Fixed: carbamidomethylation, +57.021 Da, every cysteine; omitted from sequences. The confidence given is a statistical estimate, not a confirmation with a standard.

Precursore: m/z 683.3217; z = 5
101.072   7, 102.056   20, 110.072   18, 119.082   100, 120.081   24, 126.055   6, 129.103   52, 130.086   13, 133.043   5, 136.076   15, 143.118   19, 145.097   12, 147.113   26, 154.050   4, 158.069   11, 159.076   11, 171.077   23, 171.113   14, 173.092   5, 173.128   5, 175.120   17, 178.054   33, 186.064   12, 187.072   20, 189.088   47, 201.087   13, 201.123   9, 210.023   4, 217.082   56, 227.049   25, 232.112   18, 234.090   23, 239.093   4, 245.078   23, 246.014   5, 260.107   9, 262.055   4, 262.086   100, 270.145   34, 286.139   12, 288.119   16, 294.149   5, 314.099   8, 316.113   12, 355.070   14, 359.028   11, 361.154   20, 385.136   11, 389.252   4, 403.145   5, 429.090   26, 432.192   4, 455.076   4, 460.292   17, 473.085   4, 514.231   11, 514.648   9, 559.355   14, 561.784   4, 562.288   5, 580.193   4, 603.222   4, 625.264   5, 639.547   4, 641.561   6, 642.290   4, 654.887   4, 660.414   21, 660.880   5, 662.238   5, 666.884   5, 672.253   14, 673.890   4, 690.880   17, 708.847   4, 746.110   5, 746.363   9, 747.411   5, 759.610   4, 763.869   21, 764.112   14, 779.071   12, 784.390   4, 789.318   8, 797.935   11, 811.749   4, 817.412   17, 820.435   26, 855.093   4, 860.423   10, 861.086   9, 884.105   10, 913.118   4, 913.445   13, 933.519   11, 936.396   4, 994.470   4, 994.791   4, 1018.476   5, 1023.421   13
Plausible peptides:
- TCVADESAEN(+0.98)CDKSLHTLFGDKLCTVATLR (leaning, 80%)
- TCVADESAENCDKSLHTLFGDKLCTVATLR selected as M+1 (doubtful, 5%)
- other (doubtful, 15%)
Observed mass: 3411.572 Da
What each peak is for the first candidate: 175.12 is y1, 389.25 is y3, 460.29 is y4, 559.36 is y5, 820.44 is y7, 933.52 is y8, 747.41 is y13++, 797.94 is y14++, 779.07 is y20+++, 817.41 is y21+++, 860.42 is y22+++, 884.11 is y23+++, 913.12 is y24+++, 994.47 is y26+++, 262.09 is b2, 361.15 is b3, 432.19 is b4, 234.09 is a2, 286.14 is int VAD, 288.12 is int ESA, 316.11 is int ADE, 403.15 is int ADES, 102.06 is imm. E, 110.07 is imm. H, 120.08 is imm. F, 133.04 is imm. C(cam)

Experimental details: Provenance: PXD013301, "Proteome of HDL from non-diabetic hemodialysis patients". Source species: Homo sapiens. HDL isolated from EDTA plasma by stepwise KBr density-gradient ultracentrifugation; reduced, alkylated, trypsin-digested, C18 desalted; nano-RSLC C18 coupled to Q Exactive HF, Top 20 HCD data-dependent acquisition, label-free quantification. Enzymatic digestion was performed using trypsin.